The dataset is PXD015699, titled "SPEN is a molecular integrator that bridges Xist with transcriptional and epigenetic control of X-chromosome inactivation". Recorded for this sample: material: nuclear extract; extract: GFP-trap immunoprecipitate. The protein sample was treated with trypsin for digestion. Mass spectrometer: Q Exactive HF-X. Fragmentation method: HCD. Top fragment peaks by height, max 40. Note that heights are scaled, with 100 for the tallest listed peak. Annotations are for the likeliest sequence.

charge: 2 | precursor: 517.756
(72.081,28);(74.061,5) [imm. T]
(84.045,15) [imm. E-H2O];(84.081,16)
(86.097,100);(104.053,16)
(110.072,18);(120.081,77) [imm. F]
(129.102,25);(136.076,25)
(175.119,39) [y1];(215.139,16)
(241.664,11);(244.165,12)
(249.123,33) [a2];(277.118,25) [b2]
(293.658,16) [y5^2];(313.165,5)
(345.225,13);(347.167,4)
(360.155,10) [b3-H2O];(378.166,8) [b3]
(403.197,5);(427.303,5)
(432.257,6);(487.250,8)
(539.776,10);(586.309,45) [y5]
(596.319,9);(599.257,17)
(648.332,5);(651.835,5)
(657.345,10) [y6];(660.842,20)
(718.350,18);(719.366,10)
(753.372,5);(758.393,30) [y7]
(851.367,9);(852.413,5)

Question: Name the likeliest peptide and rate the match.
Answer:
1) FETAPGAWR [99%]

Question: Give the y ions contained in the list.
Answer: y1, y5, y6 and y7.

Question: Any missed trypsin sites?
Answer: Zero.

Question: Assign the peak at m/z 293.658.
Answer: The ion y5^2 gives the peak at m/z 293.658; it corresponds to the last 5 residues (PGAWR), charge 2+.